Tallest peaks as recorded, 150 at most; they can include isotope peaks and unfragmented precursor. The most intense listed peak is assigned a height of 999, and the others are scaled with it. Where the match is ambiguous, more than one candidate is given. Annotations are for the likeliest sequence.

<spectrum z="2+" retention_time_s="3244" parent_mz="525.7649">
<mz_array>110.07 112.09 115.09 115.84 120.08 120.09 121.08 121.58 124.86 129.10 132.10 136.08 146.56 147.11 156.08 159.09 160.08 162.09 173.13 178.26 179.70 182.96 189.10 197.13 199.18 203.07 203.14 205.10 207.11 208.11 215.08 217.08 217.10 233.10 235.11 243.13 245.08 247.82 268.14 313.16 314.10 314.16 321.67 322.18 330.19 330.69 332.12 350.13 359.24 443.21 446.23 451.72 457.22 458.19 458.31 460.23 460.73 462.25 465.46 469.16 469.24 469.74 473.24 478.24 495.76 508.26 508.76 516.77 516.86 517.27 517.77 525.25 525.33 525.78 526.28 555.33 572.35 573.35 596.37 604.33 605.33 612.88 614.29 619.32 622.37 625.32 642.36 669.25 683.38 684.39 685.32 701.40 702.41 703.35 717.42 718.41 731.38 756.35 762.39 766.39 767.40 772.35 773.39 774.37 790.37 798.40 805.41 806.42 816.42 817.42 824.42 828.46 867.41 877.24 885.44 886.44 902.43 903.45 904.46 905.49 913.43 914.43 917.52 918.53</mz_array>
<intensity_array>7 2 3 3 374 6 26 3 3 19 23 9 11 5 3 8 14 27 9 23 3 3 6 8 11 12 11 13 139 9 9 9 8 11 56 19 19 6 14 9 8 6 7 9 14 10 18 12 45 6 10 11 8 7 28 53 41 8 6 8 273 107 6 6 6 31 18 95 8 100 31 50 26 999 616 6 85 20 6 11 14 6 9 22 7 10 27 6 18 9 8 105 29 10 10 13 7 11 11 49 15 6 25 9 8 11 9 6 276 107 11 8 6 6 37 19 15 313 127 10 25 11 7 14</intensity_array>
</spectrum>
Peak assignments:
y1: 132.10
y2: 203.14
y3: 359.24
y4: 458.31
y5: 572.35
y6: 701.40
y7: 816.42
y8: 903.45
b2: 235.11
b3: 350.13
y5-NH3: 555.33
y6-H2O: 683.38
y7-H2O: 798.40
y8-H2O: 885.44
b2-H2O: 217.10
b3-H2O: 332.12
a2: 207.11
int. SD: 203.07
int. DE: 245.08
int. DENV: 458.19
imm R-NH3: 112.09
imm F: 120.08
imm F isotope: 121.08
a2 isotope: 208.11
y5 isotope: 573.35
y6 isotope: 702.41
y7 isotope: 817.42
y8-H2O isotope: 886.44
y8 isotope: 904.46
Peptide matches:
- FSDENVRAI	0.99
Chemical formula: C45H71N13O16
Calculated monoisotopic mass: 1049.5142 Da
Precursor error: +1.0 ppm
Share of listed intensity explained: 37%
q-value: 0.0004
Measured neutral mass: 1049.515 Da
Order not fixed by the main ion series: none

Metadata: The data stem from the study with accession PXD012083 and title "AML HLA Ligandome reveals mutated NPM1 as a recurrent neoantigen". The sample was obtained from Homo sapiens. Sample conditions: clinical group: acute myeloid leukemia; extract: HLA-bound peptides (immunoprecipitation). Which protease was used? None; the peptides were measured undigested. Acquired with HCD fragmentation.